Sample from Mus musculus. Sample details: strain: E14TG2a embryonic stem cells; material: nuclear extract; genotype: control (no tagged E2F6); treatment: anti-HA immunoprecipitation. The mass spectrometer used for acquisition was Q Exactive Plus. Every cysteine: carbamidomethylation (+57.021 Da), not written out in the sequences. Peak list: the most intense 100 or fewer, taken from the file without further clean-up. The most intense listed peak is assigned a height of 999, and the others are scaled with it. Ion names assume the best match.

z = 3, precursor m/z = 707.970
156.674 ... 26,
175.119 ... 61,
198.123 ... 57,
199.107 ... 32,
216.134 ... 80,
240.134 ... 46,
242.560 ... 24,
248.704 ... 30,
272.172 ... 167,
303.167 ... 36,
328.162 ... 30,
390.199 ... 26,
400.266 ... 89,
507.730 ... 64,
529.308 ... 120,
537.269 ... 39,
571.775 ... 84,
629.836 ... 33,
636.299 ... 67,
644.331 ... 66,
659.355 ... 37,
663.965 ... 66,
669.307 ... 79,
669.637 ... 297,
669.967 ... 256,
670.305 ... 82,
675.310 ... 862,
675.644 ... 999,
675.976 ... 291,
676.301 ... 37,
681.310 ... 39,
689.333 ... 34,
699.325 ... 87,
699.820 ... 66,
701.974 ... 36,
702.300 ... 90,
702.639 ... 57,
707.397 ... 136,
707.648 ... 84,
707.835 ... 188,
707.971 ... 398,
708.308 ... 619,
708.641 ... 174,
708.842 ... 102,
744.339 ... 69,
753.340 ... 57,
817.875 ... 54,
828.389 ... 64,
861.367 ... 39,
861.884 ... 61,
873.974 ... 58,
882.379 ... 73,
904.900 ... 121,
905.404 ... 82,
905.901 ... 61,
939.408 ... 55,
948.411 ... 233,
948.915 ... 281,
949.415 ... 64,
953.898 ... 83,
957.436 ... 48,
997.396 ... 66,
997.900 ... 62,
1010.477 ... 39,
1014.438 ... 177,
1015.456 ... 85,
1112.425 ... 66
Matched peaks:
175.119 → y1
272.172 → y2
400.266 → y3
529.308 → y4
644.331 → y5
1112.425 → y9
953.898 → y16++
997.396 → y17++
216.134 → b2
303.167 → b3
390.199 → b4
537.269 → b5
753.340 → b7
882.379 → b8
1010.477 → b9
828.389 → y7-H3PO4
957.436 → y8-H3PO4
1014.438 → y9-H3PO4
507.730 → y9-H3PO4++
571.775 → y10-H3PO4++
636.299 → y11-H3PO4++
744.339 → y13-H3PO4++
817.875 → y14-H3PO4++
861.367 → y15-H3PO4++
904.900 → y16-H3PO4++
948.411 → y17-H3PO4++
198.123 → b2-H2O
199.107 → b2-NH3
675.310 → parent-H3PO4+++
701.974 → parent-H2O+++
702.300 → parent-NH3+++
707.971 → parent+++
675.644 → parent-H3PO4+++ isotope
675.976 → parent-H3PO4+++ 2nd isotope
676.301 → parent-H3PO4+++ 3rd isotope
702.639 → parent-NH3+++ isotope
708.308 → parent+++ isotope
708.641 → parent+++ 2nd isotope
905.404 → y16-H3PO4++ isotope
905.901 → y16-H3PO4++ 2nd isotope
948.915 → y17-H3PO4++ isotope
949.415 → y17-H3PO4++ 2nd isotope
997.900 → y17++ isotope
1015.456 → y9-H3PO4 isotope
Best hit: KSSSFSEEKGES(ph)DDEKPR, 99%
Share of listed intensity explained: 77%; Protein match: Apoptotic chromatin condensation inducer in the nucleus (Acin1, Q9JIX8); Observed mass: 2120.888 Da; Residues the ladder does not order: S6-E7, G10-D13